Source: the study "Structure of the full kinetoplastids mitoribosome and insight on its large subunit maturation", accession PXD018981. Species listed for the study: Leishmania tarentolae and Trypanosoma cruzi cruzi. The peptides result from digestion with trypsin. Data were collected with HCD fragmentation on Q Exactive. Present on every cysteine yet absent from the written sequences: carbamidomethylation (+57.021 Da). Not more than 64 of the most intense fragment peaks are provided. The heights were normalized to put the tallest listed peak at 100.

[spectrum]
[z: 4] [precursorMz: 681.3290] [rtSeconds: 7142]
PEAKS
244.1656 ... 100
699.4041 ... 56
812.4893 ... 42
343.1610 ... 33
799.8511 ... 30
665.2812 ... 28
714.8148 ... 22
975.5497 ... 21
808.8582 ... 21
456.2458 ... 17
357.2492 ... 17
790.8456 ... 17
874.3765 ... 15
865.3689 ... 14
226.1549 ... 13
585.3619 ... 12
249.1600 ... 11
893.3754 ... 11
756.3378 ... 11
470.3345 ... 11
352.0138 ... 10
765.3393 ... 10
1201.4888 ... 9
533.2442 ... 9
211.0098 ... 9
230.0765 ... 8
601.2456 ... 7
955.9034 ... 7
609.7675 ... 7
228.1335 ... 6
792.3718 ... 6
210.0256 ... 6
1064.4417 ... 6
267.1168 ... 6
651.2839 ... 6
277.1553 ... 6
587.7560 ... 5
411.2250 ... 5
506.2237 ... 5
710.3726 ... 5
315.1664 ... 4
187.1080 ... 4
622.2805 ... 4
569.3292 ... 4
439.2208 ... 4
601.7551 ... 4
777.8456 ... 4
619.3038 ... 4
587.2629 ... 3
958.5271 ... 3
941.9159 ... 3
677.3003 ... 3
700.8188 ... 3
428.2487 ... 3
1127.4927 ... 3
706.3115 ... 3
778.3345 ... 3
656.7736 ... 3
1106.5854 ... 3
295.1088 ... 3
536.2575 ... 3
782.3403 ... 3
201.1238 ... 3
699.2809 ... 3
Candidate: GFRGDGSTDNGHQVTSMYLNDLLPK
ID confidence: very strong, 99%
Modifications: none
Precursor mass error: +1.9 ppm
Explained intensity: 82%
Bond coverage: 17 of 24
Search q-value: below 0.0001
From protein: Uncharacterized protein (LtaPh_0503500, A0A640K7X8)
Residues: 282-306
Taxon: Leishmania tarentolae
Observed mass: 2721.287 Da
Order not shown by the fragments: G1-D5, G6-S7, N10-G11, P24-K25
Interpreted peaks: int VT = 201.1238, y2-H2O = 226.1549, int QV = 228.1335, int DN = 230.0765, y2 = 244.1656, int YL-CO = 249.1600, int MY-CO = 267.1168, int YL = 277.1553, int MY = 295.1088, int LND = 343.1610, y3 = 357.2492, int LNDL = 456.2458, y4 = 470.3345, int YLND = 506.2237, b5 = 533.2442, y5 = 585.3619, b12^2 = 601.2456, b13-NH3^2 = 656.7736, b13^2 = 665.2812, b7 = 677.3003, y6 = 699.4041, b14-NH3^2 = 706.3115, b14^2 = 714.8148, b15-H2O^2 = 756.3378, b15^2 = 765.3393, b8 = 778.3345, b16-H2O^2 = 799.8511, b16^2 = 808.8582, y7 = 812.4893, b17-H2O^2 = 865.3689, b17^2 = 874.3765, b9 = 893.3754, b18^2 = 955.9034, y8-NH3 = 958.5271, y8 = 975.5497, b11 = 1064.4417, y9 = 1106.5854, b12 = 1201.4888